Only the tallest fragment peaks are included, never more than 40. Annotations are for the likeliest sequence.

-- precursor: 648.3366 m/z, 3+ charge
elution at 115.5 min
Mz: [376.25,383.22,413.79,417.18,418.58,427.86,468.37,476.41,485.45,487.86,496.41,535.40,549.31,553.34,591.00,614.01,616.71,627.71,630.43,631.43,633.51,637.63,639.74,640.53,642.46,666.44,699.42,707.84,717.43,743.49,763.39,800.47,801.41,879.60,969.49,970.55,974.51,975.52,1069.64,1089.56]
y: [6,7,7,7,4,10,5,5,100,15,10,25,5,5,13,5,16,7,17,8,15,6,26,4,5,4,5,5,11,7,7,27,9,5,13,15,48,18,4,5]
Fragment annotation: {"y4": 549.31, "y6": 763.39, "y8": 974.51, "y8^2": 487.86, "y9": 1089.56, "y10^2": 614.01, "y12^2": 707.84, "b4": 717.43, "b5^2": 427.86, "b6": 969.49, "b6^2": 485.45, "b8^2": 591.00, "y8 13C": 975.52}
Possible identities:
* [+229.1629]-WLSTHDPNITWSTR | high
Mods: a TMT 6/10/11-plex tag on the N-terminus
Formula: C85[13C]4H132N23[15N]O25
Bonds covered: 6 of 13
Source protein: Retrotransposon-derived protein PEG10 (PEG10, Q86TG7)
Position in protein: 448-461
Organism: Homo sapiens
Observed mass: 1941.988 Da
Order taken from the database: W1-L2, S3-T4, P7-N8, I9-T10, W11-R14

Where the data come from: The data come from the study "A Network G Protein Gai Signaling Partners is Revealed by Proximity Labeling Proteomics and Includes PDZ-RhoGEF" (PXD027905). Source organism: Homo sapiens. The sample was digested using trypsin. The instrument was Orbitrap Fusion, and the fragmentation method was CID. Fragment tolerance: 0.5 m/z.